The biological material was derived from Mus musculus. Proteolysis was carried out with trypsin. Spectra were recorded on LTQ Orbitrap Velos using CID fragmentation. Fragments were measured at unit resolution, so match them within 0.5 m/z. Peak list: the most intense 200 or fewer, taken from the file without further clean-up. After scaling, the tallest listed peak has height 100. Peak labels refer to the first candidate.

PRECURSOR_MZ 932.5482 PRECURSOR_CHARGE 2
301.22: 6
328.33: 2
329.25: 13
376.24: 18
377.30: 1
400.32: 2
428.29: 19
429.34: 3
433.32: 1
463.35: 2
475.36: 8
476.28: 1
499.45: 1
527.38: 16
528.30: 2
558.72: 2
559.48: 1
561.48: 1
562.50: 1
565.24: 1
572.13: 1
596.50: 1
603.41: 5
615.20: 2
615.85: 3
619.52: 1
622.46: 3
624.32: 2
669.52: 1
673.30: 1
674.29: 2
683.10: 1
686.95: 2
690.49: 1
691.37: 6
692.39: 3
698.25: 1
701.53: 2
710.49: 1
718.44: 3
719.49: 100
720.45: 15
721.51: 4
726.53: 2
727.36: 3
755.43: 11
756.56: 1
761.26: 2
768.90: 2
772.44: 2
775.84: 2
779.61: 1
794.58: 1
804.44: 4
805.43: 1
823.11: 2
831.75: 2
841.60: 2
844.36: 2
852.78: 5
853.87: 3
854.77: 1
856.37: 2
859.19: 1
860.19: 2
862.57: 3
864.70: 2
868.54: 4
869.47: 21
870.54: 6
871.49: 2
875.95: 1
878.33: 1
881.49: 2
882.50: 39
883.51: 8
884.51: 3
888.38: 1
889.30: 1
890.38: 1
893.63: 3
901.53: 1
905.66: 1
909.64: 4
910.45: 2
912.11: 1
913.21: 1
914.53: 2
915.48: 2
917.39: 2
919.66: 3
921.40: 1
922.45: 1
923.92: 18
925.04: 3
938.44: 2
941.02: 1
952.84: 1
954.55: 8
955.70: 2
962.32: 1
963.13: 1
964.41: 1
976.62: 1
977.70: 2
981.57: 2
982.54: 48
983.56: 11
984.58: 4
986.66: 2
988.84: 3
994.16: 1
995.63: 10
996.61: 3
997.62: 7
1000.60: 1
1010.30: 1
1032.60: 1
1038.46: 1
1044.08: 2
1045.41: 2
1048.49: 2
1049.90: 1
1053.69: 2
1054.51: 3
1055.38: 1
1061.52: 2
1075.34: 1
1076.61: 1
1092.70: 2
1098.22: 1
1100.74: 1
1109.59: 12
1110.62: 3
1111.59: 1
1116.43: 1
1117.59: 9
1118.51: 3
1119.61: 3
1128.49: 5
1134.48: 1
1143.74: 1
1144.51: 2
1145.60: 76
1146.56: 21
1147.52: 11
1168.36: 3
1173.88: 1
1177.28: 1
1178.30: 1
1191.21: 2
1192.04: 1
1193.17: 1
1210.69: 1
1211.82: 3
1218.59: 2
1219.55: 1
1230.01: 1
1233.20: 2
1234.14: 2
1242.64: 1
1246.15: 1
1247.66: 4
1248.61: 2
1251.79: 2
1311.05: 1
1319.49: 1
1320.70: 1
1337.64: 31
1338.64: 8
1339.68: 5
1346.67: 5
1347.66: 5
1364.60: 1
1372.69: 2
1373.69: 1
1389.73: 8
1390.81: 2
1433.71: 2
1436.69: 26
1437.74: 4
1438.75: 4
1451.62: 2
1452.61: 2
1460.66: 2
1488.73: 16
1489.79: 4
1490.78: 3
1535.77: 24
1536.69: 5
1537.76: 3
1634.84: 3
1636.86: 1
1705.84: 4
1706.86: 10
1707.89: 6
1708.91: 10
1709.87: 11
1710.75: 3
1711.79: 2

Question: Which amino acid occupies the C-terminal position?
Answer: K (lysine).

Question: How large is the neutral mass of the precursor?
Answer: 1863.082 Da [(m/z − 1.00728) × 2].

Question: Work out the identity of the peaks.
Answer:
| m/z | ion |
|---|---|
| 301.22 | a1 |
| 329.25 | b1 |
| 376.24 | y1 |
| 377.30 | y1 13C |
| 400.32 | a2 |
| 428.29 | b2 |
| 429.34 | b2 13C |
| 475.36 | y2 |
| 476.28 | y2 13C |
| 527.38 | b3 |
| 528.30 | b3 13C |
| 622.46 | y3 |
| 701.53 | y4-H2O |
| 719.49 | y4 |
| 720.45 | y4 13C |
| 727.36 | a4 |
| 755.43 | b4 |
| 756.56 | b4 13C |
| 869.47 | b5 |
| 870.54 | b5 13C |
| 882.50 | y5 |
| 883.51 | y5 13C |
| 954.55 | a6 |
| 982.54 | b6 |
| 983.56 | b6 13C |
| 995.63 | y6 |
| 996.61 | y6 13C |
| 1092.70 | y7-NH3 |
| 1109.59 | y7 |
| 1110.62 | y7 13C |
| 1117.59 | a7 |
| 1128.49 | b7-NH3 |
| 1145.60 | b7 |
| 1146.56 | b7 13C |
| 1337.64 | y8 |
| 1338.64 | y8 13C |
| 1389.73 | b9 |
| 1390.81 | b9 13C |
| 1436.69 | y9 |
| 1437.74 | y9 13C |
| 1488.73 | b10 |
| 1489.79 | b10 13C |
| 1535.77 | y10 |
| 1536.69 | y10 13C |

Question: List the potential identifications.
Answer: [+229.1629]-VVVC[+125.0477]NLYPFVK[+229.1629], probability 99%

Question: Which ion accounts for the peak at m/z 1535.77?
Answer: The peak at m/z 1535.77 belongs to y10, i.e. the last 10 residues (VVCNLYPFVK), charge 1+.

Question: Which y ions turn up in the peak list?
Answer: y1, y2, y3, y4, y5, y6, y7, y8, y9 and y10.

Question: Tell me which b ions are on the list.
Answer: b1, b2, b3, b4, b5, b6, b7, b9 and b10.

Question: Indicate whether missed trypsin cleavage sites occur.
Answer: Missed sites: 0.